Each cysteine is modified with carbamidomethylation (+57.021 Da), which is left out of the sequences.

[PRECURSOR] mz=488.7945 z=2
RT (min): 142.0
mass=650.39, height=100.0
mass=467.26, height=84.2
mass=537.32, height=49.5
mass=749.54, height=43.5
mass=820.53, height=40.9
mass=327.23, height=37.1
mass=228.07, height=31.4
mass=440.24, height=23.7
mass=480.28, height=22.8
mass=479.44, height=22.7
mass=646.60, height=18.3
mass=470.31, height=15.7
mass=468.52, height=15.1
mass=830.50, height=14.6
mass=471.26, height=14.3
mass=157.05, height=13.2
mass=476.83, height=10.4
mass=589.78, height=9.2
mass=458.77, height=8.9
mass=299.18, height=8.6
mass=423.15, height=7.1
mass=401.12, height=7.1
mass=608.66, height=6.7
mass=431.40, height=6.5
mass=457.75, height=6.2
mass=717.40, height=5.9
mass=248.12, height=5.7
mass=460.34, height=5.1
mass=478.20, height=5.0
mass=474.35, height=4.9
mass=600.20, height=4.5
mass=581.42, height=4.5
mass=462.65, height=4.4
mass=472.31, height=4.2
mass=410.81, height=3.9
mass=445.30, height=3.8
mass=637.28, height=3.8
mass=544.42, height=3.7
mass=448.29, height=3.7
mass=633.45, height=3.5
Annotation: 650.39 [y5], 537.32 [y4], 749.54 [y6], 820.53 [y7], 327.23 [b3], 228.07 [b2], 440.24 [b4], 830.50 [b7], 157.05 [b1], 299.18 [a3], 423.15 [y3], 717.40 [b6], 410.81 [y7^2], 633.45 [y5-NH3]
ID: [+43.0058]-LAVLNYLK [fairly confident]
PTMs: carbamylation on the N-terminus
Molecular formula: C46H77N11O12
Monoisotopic mass: 975.5753 Da
Error: -0.9 ppm
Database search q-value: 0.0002
Precursor neutral mass: 975.574 Da
Order not shown by the fragments: none

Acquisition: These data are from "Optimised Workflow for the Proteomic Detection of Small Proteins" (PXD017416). The sample under study is from Bacillus subtilis subsp. subtilis str. 168. Experimental condition: strain: 168 trp+; material: cells; extract: Lys-C digest; method: LTQ Orbitrap Elite, CID. The data were collected using CID fragmentation. Fragments were measured at unit resolution, so match them within 0.5 m/z.